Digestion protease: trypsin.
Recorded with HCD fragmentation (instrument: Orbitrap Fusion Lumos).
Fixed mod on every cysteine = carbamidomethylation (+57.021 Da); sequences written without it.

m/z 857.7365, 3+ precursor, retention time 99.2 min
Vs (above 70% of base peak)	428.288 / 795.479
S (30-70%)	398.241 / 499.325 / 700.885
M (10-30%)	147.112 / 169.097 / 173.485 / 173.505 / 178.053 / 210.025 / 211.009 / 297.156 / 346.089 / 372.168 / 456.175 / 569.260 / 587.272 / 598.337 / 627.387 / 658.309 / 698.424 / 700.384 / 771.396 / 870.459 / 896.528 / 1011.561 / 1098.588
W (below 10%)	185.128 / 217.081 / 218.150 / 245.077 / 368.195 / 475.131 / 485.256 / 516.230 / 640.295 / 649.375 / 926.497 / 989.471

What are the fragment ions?
y1: 147.11
y2: 218.15
y4: 428.29
y5: 499.33
y6: 627.39
y7: 698.42
y8: 795.48
y8++: 398.24
y9: 896.53
y10: 1011.56
y11: 1098.59
b2: 185.13
b5: 516.23
b6: 587.27
b7: 658.31
b8: 771.40
b9: 870.46
b6-H2O: 569.26
b7-H2O: 640.30
internal-PA: 169.10
internal-SE: 217.08
internal-ED: 245.08
internal-PAQ: 297.16
internal-DDD: 346.09
internal-PAQA: 368.20
internal-DDDE: 475.13

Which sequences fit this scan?
LASEDAALVDDDEESDTPAQAPLAK
Estimated probability: 0.99